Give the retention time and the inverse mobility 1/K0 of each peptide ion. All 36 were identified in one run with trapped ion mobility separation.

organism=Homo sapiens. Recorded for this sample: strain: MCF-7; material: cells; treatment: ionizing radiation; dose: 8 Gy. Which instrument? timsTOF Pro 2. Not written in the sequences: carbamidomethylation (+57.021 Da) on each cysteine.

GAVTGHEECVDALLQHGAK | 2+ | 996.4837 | 23.9 min | 1.200
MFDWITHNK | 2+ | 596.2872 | 34.6 min | 0.932
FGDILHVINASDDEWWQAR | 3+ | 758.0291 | 75.7 min | 0.929
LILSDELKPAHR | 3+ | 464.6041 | 20.5 min | 0.784
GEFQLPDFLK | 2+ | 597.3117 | 68.5 min | 0.941
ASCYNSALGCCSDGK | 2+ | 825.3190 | 9.5 min | 1.046
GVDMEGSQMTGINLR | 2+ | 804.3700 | 39.7 min | 1.045
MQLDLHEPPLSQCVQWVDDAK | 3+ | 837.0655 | 61.4 min | 0.975
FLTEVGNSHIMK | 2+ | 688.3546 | 24.1 min | 1.043
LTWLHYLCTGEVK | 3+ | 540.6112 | 50.4 min | 0.824
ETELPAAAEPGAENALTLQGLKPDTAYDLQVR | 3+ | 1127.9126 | 65.0 min | 1.126
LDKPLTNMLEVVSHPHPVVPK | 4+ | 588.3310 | 49.4 min | 0.877
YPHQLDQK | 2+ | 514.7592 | 4.0 min | 0.856
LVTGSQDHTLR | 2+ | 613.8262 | 6.3 min | 0.968
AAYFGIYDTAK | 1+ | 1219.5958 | 35.8 min | 1.093
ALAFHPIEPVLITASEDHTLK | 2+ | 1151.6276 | 56.1 min | 1.327
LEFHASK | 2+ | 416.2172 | 4.9 min | 0.772
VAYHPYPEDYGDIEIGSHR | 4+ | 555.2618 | 31.5 min | 0.867
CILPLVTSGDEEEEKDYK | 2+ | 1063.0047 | 40.8 min | 1.265
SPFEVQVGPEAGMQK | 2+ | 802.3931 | 37.6 min | 1.057
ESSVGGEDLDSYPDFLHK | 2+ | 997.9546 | 45.1 min | 1.170
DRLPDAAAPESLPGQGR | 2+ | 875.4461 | 25.1 min | 1.083
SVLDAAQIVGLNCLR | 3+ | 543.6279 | 67.8 min | 0.875
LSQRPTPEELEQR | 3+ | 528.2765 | 11.4 min | 0.804
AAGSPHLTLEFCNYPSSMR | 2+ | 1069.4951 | 44.2 min | 1.225
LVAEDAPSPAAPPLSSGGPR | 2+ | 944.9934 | 33.0 min | 1.129
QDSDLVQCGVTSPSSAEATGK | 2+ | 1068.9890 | 23.2 min | 1.198
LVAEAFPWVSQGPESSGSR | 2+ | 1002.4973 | 57.5 min | 1.171
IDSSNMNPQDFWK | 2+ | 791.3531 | 47.4 min | 1.021
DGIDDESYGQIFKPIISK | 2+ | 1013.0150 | 60.3 min | 1.197
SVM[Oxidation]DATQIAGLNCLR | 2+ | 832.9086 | 42.1 min | 1.068
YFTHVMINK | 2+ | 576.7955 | 16.0 min | 0.906
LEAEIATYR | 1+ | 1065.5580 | 20.8 min | 1.088
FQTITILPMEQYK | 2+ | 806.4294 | 61.9 min | 1.067
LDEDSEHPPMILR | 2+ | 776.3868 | 28.2 min | 1.056
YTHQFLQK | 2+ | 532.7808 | 6.5 min | 0.876